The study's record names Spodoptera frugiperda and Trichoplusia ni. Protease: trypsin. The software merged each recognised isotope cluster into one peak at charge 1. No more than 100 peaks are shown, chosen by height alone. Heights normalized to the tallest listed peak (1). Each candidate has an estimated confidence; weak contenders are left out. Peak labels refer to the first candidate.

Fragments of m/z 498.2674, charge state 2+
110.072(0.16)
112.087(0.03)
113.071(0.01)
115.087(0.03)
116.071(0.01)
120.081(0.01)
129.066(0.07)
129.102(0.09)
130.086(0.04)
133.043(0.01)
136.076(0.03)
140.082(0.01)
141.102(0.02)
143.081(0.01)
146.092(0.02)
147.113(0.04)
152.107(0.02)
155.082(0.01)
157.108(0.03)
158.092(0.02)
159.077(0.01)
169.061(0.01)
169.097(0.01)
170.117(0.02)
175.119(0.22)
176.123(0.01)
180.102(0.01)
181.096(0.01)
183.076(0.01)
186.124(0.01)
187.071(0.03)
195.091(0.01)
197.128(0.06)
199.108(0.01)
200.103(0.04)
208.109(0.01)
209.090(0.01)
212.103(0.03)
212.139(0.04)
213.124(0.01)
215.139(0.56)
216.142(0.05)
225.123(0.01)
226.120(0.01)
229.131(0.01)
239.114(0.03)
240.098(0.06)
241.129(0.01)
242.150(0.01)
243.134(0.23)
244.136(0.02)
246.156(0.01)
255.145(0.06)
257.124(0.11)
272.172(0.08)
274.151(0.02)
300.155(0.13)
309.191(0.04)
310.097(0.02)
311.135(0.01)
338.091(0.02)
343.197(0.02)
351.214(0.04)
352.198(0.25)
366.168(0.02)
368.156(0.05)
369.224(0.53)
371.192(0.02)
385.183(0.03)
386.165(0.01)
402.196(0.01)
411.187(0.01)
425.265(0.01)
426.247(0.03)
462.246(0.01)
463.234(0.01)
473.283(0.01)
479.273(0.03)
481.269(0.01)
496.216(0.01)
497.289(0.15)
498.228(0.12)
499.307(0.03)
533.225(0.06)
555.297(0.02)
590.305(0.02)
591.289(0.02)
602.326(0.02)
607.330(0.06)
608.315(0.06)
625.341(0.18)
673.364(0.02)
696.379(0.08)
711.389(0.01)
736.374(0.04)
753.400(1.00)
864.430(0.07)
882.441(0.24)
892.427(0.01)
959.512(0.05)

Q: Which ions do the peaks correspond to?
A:
* 175.119 = y1
* 272.172 = y2
* 369.224 = y3
* 625.341 = y5
* 696.379 = y6
* 753.400 = y7
* 882.441 = y8
* 243.134 = b2
* 300.155 = b3
* 371.192 = b4
* 157.108 = y1-H2O
* 158.092 = y1-NH3
* 255.145 = y2-NH3
* 351.214 = y3-H2O
* 352.198 = y3-NH3
* 479.273 = y4-H2O
* 608.315 = y5-NH3
* 736.374 = y7-NH3
* 864.430 = y8-H2O
* 225.123 = b2-H2O
* 215.139 = a2
* 343.197 = a4
* 129.066 = int GA
* 159.077 = int EG-CO
* 169.061 = int EG-H2O
* 187.071 = int EG
* 200.103 = int AQ
* 226.120 = int QP
* 229.131 = int QQ-CO
* 257.124 = int QQ
* 385.183 = int GAQQ
* 386.165 = int EGAQ
* 112.087 = R-NH3 immonium
* 176.123 = y1 iso1
* 216.142 = a2 iso1
* 244.136 = b2 iso1

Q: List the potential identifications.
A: LEGAQQPPR [confident, 99%]

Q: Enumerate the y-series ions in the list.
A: y1, y2, y3, y5, y6, y7 and y8.